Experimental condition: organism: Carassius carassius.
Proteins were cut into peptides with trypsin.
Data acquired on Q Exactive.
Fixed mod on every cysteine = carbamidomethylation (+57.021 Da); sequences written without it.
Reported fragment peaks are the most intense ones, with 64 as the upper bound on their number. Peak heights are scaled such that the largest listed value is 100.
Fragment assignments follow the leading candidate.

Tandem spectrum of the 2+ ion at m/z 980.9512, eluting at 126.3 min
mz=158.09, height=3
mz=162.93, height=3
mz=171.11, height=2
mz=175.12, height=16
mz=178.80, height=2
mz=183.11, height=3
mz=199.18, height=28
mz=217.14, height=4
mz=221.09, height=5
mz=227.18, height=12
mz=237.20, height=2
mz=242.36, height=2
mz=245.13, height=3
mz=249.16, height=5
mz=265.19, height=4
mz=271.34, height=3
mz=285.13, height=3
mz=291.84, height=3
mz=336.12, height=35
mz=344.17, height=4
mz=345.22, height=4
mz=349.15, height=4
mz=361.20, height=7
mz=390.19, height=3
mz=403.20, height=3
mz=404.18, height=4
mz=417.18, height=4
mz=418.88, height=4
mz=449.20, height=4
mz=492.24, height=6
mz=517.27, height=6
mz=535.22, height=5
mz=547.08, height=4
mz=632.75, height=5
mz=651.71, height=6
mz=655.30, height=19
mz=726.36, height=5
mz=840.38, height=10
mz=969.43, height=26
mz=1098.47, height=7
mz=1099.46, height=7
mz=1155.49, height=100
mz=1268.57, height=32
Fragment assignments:
- 1155.49: y9
- 336.12: internal YGD
- 1268.57: y10
- 199.18: a2
- 969.43: y7
- 655.30: y4
- 175.12: y1
- 227.18: b2
- 840.38: y6
- 1098.47: y8
- 361.20: y2
- 492.24: y3
- 221.09: internal YG
- 217.14: internal ML-CO
- 349.15: internal NAY
- 449.20: internal LYGD
- 417.18: internal GDML
- 344.17: y2-NH3
- 158.09: y1-NH3
- 245.13: internal ML
- 171.11: internal LG
Shortlist:
#1 ILYGDMLGEENAYMWR (99%)
Mods: none
Precursor mass error: +1.0 ppm
Observed mass: 1959.888 Da
Order taken from the database: Y3-M6, N11-A12